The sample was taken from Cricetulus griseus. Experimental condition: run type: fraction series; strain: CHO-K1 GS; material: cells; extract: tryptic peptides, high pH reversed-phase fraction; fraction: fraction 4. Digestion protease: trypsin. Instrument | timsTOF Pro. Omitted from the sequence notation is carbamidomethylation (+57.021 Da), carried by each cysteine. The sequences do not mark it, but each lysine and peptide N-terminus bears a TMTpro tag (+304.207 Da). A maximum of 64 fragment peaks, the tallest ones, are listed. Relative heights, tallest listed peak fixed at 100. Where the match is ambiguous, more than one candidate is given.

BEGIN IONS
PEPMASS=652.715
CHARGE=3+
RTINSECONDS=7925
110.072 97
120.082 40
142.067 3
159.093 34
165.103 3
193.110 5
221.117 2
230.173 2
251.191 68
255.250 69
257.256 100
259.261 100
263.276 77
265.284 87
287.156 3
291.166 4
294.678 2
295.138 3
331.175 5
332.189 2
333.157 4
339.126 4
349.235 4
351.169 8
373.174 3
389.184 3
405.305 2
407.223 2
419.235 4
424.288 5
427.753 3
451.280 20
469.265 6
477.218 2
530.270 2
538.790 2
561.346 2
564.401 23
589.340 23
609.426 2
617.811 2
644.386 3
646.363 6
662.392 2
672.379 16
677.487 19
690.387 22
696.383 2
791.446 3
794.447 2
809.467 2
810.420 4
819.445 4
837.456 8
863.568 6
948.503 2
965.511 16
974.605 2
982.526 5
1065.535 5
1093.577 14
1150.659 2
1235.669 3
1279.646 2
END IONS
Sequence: FHTFQQWLIK (prob. 99%)
PTMs: only the fixed ones; Calculated mass: 1955.1278 Da; Intensity explained: 35%
Assignments: [(110.072, "imm H"), (120.082, "imm F"), (159.093, "imm W"), (419.235, "b4++"), (424.288, "a1"), (561.346, "a2"), (564.401, "y2"), (589.340, "b2"), (662.392, "a3"), (672.379, "b3-H2O"), (677.487, "y3"), (690.387, "b3"), (819.445, "b4-H2O"), (837.456, "b4"), (863.568, "y4"), (948.503, "b5-NH3"), (965.511, "b5"), (974.605, "y5-NH3"), (1093.577, "b6"), (1279.646, "b7")]